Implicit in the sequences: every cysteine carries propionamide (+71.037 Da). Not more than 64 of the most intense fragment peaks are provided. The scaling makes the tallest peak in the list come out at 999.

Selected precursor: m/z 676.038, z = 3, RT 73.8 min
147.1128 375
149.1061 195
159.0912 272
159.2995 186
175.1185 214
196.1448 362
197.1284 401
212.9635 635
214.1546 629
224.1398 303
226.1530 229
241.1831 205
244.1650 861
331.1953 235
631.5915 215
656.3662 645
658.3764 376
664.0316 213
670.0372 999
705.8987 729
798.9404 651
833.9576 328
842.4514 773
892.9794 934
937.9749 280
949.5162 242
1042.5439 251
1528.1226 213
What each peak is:
precursor-H2O^3+: 670.04
y16^2+: 892.98
y2: 244.17
y15^2+: 842.45
y13^2+: 705.90
y14^2+: 798.94
y12^2+: 656.37
a2: 214.15
y1: 147.11
b2-H2O: 224.14
imm W: 159.09
y10: 1042.54
y17^2+: 949.52
y3: 331.20
y2-H2O: 226.15
Best candidate: QLTSWVLRPGDSLELSPK
How sure: very high, 99%
Runners-up: -
Intensity explained: 68%
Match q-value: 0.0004
Protein: Proline dehydrogenase (PRODH2, F1MZH9)
Residues: 172-189

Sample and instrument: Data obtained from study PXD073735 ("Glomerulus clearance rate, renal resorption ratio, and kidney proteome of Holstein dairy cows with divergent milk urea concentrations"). Biological source: Bos taurus. Sample conditions: strain: German Holstein; material: kidney cortex and medulla; medium: total mixed ration, 15% crude protein. The digestion used trypsin. Instrument: Q Exactive HF.